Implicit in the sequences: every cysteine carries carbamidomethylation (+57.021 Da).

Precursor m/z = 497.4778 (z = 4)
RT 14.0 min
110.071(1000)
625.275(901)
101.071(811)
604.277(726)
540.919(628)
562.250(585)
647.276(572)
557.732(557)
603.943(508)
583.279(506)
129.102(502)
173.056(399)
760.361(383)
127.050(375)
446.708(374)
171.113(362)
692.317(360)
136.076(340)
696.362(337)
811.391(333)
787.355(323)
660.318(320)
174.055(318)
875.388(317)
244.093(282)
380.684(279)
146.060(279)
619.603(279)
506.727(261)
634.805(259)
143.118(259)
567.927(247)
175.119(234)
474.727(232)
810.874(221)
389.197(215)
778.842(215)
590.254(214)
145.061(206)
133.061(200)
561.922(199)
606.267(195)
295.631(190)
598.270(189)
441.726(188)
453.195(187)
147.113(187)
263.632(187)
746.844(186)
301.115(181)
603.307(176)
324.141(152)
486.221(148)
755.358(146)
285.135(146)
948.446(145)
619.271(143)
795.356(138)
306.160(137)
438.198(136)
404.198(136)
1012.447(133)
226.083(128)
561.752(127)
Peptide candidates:
#1 IGDQW[+3.9949]DKQHDLGHM[+15.9949]MR (prob. 70%)
#2 IGDQW[+3.9949]DKQHDLGHMM[+15.9949]R (prob. 15%)
Source protein: Fibronectin (Fn1, P11276) | Residues: 480-495 | Protein's organism: Mus musculus
Interpreted peaks (best match):
- 110.071: imm H
- 625.275: y15+++
- 101.071: imm Q
- 604.277: b5
- 647.276: y5
- 583.279: y5-CH4SO
- 173.056: internal-GD
- 760.361: y6
- 171.113: b2
- 692.317: y11++
- 696.362: y6-CH4SO
- 811.391: y7-CH4SO
- 787.355: y12++
- 660.318: y11-CH4SO++
- 875.388: y7
- 244.093: internal-DQ
- 380.684: y6++
- 506.727: y8++
- 634.805: y10++
- 143.118: a2
- 567.927: y13+++
- 175.119: y1
- 474.727: y8-CH4SO++
- 389.197: y3-CH4SO
- 778.842: y12-NH3++
- 590.254: y4
- 145.061: internal-GD-CO
- 606.267: y14+++
- 295.631: y4++
- 453.195: y3
- 263.632: y4-CH4SO++
- 301.115: internal-GDQ
- 324.141: y5++
- 755.358: y12-CH4SO++
- 948.446: y8-CH4SO
- 306.160: y2
- 438.198: y7++
- 1012.447: y8
- 561.752: y9-H2O++

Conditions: Sample species: Mus musculus. Conditions of this sample: material: blood plasma. Proteolysis: trypsin. Ion dissociation was performed by HCD.